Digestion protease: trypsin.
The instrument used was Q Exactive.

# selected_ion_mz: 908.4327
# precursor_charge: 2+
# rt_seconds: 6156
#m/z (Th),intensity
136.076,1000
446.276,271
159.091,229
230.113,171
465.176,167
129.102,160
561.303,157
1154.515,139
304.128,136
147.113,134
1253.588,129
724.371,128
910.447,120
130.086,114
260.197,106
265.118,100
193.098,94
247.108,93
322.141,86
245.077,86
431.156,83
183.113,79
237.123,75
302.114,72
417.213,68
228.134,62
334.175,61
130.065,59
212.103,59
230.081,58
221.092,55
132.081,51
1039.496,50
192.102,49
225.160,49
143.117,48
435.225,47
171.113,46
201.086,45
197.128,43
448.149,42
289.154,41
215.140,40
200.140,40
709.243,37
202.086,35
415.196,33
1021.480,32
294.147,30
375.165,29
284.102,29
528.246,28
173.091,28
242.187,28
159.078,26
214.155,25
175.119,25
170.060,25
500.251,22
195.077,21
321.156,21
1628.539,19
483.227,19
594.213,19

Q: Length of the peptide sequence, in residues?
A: Its length is 14 residues.

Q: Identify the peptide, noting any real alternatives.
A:
1. LGYTQVDEWYDWLK | high, 99%

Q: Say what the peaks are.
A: y(1) 147.113; y(2) 260.197; y(3) 446.276; y(4) 561.303; y(5) 724.371; y(6) 910.447; y(7) 1039.496; y(8) 1154.515; y(9) 1253.588; b(2) 171.113; b(3) 334.175; b(4) 435.225; y(1)-H2O 129.102; y(1)-NH3 130.086; y(2)-H2O 242.187; y(7)-H2O 1021.480; b(4)-H2O 417.213; a(2) 143.117; int. GY-CO 193.098; int. QV-CO 200.140; int. TQ-H2O 212.103; int. GY 221.092; int. QV 228.134; int. TQ 230.113; int. YT-CO 237.123; int. DE 245.077; int. YT-H2O 247.108; int. YT 265.118; int. DW 302.114; int. GYT-H2O 304.128; int. GYT 322.141; int. DWL 415.196; int. DEW 431.156; int. WYD 465.176; imm(Y) 136.076; imm(W) 159.091

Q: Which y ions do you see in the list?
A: y1, y2, y3, y4, y5, y6, y7, y8 and y9.

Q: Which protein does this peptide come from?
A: tRNA-dihydrouridine synthase (BG04_2241, A0A0B6ATJ0), residues 146 to 159.

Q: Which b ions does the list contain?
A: b2, b3 and b4.